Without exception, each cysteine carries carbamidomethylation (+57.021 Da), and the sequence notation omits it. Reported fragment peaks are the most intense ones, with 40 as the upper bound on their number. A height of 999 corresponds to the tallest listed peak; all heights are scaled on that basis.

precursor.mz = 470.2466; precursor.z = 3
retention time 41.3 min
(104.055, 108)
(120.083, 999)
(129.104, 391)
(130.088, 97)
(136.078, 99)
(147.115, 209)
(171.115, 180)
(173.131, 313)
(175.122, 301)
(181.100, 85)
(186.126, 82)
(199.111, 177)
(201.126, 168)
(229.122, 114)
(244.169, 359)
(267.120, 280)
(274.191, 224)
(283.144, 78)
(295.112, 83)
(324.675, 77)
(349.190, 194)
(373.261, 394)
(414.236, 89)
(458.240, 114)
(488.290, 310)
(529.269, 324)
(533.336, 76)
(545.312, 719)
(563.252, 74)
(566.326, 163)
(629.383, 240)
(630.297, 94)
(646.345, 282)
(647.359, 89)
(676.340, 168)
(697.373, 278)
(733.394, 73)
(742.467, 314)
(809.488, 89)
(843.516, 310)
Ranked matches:
  DGKIDFSTGDVVR: very strong
Theoretical neutral mass: 1407.6994 Da
Mass error: +13.2 ppm
Share of listed intensity explained: 48%
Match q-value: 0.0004
Measured neutral mass: 1407.718 Da
Residues the ladder does not order: G2-D5, S7-T8
Fragment annotation:
- 120.08: immonium F
- 175.12: y1
- 186.13: internal GK
- 199.11: b4-NH3^2
- 201.13: internal ID-CO
- 229.12: internal ID
- 274.19: y2
- 283.14: b3-H2O
- 373.26: y3
- 488.29: y4
- 529.27: b5
- 545.31: y5
- 647.36: y12^2
- 676.34: b6
- 733.39: y7

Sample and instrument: Peptides were generated by digestion with trypsin. Tandem mass spectra were obtained on Q Exactive HF-X by means of HCD fragmentation.